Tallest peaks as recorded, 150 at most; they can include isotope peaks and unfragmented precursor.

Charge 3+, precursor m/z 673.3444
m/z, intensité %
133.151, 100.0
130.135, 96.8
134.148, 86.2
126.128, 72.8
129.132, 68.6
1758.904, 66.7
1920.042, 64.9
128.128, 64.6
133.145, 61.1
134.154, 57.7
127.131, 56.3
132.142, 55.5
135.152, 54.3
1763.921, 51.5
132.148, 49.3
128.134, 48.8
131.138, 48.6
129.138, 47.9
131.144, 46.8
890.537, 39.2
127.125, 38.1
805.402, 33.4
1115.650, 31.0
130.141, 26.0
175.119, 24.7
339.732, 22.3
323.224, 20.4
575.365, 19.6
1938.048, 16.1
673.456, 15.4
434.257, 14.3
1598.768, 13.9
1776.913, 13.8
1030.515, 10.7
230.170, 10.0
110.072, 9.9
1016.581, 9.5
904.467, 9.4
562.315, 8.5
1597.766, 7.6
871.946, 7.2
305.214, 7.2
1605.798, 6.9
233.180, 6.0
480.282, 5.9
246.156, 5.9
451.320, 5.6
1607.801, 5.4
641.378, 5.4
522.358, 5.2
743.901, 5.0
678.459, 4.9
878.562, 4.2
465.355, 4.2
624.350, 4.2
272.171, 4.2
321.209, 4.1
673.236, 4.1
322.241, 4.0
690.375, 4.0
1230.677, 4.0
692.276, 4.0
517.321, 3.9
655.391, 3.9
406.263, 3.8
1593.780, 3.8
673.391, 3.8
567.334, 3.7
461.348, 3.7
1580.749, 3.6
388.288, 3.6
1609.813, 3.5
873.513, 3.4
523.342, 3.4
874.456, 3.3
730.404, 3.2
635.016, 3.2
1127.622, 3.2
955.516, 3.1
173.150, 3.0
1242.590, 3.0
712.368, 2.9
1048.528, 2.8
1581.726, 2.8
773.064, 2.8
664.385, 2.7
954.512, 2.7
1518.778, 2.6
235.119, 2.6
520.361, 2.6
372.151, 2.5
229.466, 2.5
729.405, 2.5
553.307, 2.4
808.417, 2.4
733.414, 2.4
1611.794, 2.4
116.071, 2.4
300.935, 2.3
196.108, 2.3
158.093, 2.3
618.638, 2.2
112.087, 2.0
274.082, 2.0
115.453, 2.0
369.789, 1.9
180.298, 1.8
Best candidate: [+304.2071]-EQQDVGS[+79.9663]PDK[+304.2071]AR (0.99)
Chemical formula: C69[13C]14H139N20[15N]4O31P; Calculated monoisotopic mass: 2017.0127 Da; Protein: Serine/threonine-protein kinase WNK2 (WNK2, Q9Y3S1); Protein positions: 554-565; Neutral mass: 2017.011 Da; Order not fixed by the main ion series: G6-S7, P8-D9
Annotated peaks: 175.119 y1, 246.156 y2, 678.459 y3, 339.732 y3^2, 890.537 y5, 434.257 b1, 562.315 b2, 690.375 b3, 805.402 b4, 904.467 b5, 158.093 y1-17, 873.513 y5-17, 480.282 y6-98^2, 1016.581 y7-98, 1115.650 y8-98, 1230.677 y9-98, 743.901 y11-98^2, 1030.515 b7-98, 1242.590 b9-98, 406.263 a1, 372.151 internal QQD, 112.087 Imm-R-17, 305.214 tag ion, 126.128 reporter, 127.125 reporter, 127.131 reporter, 128.128 reporter, 128.134 reporter, 129.132 reporter, 129.138 reporter, 130.135 reporter, 130.141 reporter, 131.138 reporter, 131.144 reporter, 132.142 reporter, 132.148 reporter, 133.145 reporter, 133.151 reporter, 134.148 reporter, 134.154 reporter, 135.152 reporter

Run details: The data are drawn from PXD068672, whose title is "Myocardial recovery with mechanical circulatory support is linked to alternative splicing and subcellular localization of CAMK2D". Origin (species): Homo sapiens. The sample: material: left ventricular myocardium. Protease for the digest: trypsin. For these measurements the instrument was Q Exactive HF-X. Multiply charged fragments may be listed at their singly charged m/z, since the data were charge-deconvoluted.